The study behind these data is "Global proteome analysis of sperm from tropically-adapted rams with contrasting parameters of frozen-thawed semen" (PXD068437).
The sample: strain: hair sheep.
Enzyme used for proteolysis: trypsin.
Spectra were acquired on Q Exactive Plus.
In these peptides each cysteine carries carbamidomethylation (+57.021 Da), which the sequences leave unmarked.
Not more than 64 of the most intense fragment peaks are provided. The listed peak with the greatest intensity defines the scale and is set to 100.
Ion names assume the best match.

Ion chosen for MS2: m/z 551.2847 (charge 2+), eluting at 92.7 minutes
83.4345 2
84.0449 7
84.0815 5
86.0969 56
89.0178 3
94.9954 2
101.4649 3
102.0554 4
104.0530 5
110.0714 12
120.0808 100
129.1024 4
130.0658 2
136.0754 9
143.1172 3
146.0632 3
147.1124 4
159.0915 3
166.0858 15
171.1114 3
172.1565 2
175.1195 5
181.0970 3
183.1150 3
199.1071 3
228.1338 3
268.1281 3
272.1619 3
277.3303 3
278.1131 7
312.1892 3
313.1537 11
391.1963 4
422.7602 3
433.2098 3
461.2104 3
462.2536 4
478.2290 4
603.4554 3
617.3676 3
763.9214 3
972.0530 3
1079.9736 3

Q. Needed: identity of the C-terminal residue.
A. F = phenylalanine.

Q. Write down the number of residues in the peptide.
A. It contains 9 residues.

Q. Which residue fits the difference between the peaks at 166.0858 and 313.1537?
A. The spacing comes out at 147.0679. That corresponds to phenylalanine (F), residue mass 147.0684.

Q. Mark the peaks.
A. y1 +F = 166.0858, y2 +F = 313.1537, b2 +YN = 278.1131, b3 +L = 391.1963, b4 +S = 478.2290, int PT-CO = 171.1114, int PT-H2O = 181.0970, int PT = 199.1071, int NL = 228.1338, int PTI = 312.1892, L/I immonium = 86.0969, F immonium = 120.0808, Y immonium = 136.0754

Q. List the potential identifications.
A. YNLSPTIFF [0.98]

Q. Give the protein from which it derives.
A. Sorbitol dehydrogenase (SORD, P07846), residues 108 to 116; it is shared, with other genes numbering 2.

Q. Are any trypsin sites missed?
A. Zero missed sites.

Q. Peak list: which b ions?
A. b2, b3 and b4.